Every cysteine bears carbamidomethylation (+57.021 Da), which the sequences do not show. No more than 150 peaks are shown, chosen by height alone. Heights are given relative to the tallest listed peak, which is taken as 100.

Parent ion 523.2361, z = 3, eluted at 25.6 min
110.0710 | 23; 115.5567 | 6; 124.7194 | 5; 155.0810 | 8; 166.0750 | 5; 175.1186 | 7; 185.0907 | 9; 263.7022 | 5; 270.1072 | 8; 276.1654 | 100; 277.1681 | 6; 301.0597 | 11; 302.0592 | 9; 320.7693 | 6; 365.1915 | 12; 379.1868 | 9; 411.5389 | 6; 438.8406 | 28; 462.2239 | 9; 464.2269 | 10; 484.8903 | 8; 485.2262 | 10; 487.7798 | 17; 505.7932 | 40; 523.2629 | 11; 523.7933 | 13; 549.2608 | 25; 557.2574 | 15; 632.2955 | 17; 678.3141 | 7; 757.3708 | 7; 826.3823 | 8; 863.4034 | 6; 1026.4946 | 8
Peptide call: DPGAHSLGHM[+15.9949]SADTR
Match probability: 0.90
Modifications: oxidation on M10; Theoretical neutral mass: 1566.6845 Da; Error: +1.3 ppm; Intensity explained: 53%; Bonds covered: 7 of 14; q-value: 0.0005; Protein: Transcription factor 20 (TCF20, Q9UGU0); Species: Homo sapiens
Peak identities: 110.0710 imm. H | 155.0810 int. PG | 175.1186 y1 | 185.0907 a2 | 270.1072 b3 | 276.1654 y2 | 277.1681 y2 13C | 462.2239 y4 | 484.8903 y14+++ | 485.2262 y14+++ 13C | 549.2608 y5 | 632.2955 y6-CH4SO | 678.3141 b7 | 826.3823 y8-CH4SO | 1026.4946 y10-CH4SO

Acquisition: Organism: Homo sapiens. Enzyme used for proteolysis: trypsin.